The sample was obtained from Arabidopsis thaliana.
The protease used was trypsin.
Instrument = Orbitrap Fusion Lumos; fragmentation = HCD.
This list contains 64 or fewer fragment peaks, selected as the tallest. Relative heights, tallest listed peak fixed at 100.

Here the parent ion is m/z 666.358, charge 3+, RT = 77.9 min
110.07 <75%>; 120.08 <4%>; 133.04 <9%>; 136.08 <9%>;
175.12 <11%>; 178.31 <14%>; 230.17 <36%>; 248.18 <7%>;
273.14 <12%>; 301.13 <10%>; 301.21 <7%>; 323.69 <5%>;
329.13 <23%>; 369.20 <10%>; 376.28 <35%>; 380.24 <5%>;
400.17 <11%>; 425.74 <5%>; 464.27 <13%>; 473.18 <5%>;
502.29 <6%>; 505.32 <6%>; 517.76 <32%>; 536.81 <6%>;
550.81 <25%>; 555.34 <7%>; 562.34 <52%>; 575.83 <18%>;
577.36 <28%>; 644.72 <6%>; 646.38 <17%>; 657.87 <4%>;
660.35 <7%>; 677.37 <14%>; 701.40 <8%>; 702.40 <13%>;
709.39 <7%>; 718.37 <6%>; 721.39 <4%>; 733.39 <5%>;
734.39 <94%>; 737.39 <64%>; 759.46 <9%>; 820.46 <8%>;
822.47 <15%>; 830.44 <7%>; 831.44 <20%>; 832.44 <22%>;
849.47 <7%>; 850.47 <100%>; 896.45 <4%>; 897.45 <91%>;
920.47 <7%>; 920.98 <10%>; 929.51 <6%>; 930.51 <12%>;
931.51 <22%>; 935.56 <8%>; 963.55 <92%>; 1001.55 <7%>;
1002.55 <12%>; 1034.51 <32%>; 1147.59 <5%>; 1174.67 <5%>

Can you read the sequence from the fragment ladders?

Neutral precursor mass: 1996.052 Da, from m/z 666.358 at charge 3+.

y ions in order from the C-terminus, measured from water plus a proton (19.018):
y1 376.28: +357.26 = K(+229.16)
y2 505.32: +129.04 = E
y3 562.34: +57.02 = G
y4 677.37: +115.03 = D
y5 734.39: +57.02 = G
y6 897.45: +163.06 = Y
y7 1034.51: +137.06 = H
y8 1147.59: +113.08 = L/I
From the end of the y ladder to the whole peptide (MH+): 849.47 = a gap, not read here

The b-ion series, read from the N-terminus, with a start of 1.007 (one proton):
b1 301.21: +300.20 = A with the terminal +229.16
b2 464.27: +163.06 = Y
b3 577.36: +113.09 = L/I
b4 737.39: +160.03 = C(+57.02)
b5 850.47: +113.08 = L/I
b6 963.55: +113.08 = L/I

Answer: the peptide is [TMT6plex]-AYIC[Carbamidomethyl]LIHYGDGEK[TMT6plex], with calculated mass 1996.049 Da. Note that the steps do not separate L from I.

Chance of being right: 0.99
Explained peaks: imm H at 110.07 | imm C(cam) at 133.04 | imm Y at 136.08 | intact tag at 230.17 | internal HY-CO at 273.14 | internal HY at 301.13 | b1 at 301.21 | y1 at 376.28 | b2 at 464.27 | internal HYGD at 473.18 | y2 at 505.32 | y7++ at 517.76 | b7++ at 550.81 | y3 at 562.34 | b3 at 577.36 | prec-H2O+++ at 660.35 | y4 at 677.37 | a4 at 709.39 | b10++ at 718.37 | y5 at 734.39 | b4 at 737.39 | a5 at 822.47 | b5 at 850.47 | y6 at 897.45 | a6 at 935.56 | b6 at 963.55 | y7 at 1034.51 | y8 at 1147.59